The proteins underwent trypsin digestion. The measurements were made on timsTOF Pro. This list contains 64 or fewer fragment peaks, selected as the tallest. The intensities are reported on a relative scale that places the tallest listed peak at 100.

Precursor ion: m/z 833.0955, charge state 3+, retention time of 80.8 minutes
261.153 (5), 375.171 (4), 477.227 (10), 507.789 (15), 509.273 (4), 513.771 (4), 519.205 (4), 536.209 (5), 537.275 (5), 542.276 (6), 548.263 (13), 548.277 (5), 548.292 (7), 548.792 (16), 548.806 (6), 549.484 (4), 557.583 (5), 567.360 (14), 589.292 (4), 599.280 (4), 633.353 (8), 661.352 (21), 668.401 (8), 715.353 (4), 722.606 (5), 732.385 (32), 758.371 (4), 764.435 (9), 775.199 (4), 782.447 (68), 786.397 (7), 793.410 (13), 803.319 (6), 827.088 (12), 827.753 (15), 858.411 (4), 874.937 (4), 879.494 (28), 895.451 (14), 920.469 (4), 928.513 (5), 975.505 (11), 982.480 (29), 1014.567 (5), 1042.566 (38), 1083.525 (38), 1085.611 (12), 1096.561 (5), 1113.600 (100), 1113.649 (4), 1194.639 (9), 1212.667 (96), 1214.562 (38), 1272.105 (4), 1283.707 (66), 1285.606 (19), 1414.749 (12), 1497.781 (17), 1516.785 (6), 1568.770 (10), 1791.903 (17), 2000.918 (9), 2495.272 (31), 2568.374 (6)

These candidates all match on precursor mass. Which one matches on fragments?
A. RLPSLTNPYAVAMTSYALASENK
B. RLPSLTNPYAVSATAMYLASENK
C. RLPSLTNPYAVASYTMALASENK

The peptide is RLPSLTNPYAVAMTSYALASENK (A). Count of matched b and y ions: 22 for A, 14 for B and 17 for C.

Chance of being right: 0.99
Labelled peaks:
ion	m/z
y2	261.153
y4	477.227
y10^2	542.276
y5	548.263
b10-18^2	548.292
b10-17^2	548.792
b5	567.360
y11-17^2	599.280
b12-18^2	633.353
y6	661.352
b6	668.401
y7-17	715.353
y7	732.385
b7-18	764.435
b7	782.447
b15-17^2	793.410
p-18^3	827.088
y16^2	858.411
b16-17^2	874.937
b8	879.494
y8	895.451
b18^2	975.505
y9	982.480
a9	1014.567
b9	1042.566
y10	1083.525
a10	1085.611
b10-17	1096.561
b10	1113.600
b11-18	1194.639
b11	1212.667
y11	1214.562
b12	1283.707
y12	1285.606
b13	1414.749
b14-18	1497.781